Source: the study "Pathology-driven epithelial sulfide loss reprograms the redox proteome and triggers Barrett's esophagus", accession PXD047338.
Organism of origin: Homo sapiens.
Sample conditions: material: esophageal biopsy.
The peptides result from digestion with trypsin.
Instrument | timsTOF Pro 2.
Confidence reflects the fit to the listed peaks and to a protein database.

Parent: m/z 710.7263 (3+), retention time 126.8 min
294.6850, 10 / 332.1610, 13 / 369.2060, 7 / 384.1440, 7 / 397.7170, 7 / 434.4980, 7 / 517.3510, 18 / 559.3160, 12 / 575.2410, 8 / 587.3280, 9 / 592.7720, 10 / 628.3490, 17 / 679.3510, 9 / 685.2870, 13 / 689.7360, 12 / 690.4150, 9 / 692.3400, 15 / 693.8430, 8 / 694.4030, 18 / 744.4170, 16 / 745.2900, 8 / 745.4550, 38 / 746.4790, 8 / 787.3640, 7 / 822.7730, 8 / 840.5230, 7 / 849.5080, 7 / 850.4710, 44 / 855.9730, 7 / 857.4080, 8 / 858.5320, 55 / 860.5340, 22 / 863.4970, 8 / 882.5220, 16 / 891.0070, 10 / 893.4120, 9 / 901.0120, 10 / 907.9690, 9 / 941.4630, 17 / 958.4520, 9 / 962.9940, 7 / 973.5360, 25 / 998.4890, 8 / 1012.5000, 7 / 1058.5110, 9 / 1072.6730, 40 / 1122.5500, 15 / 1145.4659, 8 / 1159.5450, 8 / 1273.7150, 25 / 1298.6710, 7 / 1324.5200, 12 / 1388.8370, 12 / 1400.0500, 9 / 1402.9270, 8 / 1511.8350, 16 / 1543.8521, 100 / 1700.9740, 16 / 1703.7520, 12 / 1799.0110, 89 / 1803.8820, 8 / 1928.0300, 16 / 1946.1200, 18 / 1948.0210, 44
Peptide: AIM(+15.99)VK(+27.99)GVDEATIIDILTKR
ID confidence: 0.90
Chemical formula: C93H164N24O30S
Theoretical neutral mass: 2129.1766 Da
Intensity explained: 47%
From protein: Annexin A1 (ANXA1, P04083)
Position in protein: 54-72
Organism: Homo sapiens
Precursor neutral mass: 2129.157 Da
Stretches of unproven order: A1-I2, G6-V7, D8-A10, D14-I15, L16-R19
Fragment annotation:
1543.8521 y14+
1799.0110 y16+
858.5320 y7+
850.4710 y15++
1072.6730 y9+
745.4550 y6+
973.5360 y17++
517.3510 y4+
694.4030 y12++
1928.0300 y17-H2O+
332.1610 b3+
891.0070 y16-H2O++
1058.5110 b10+
587.3280 b5+
1159.5450 b11+
840.5230 y7-H2O+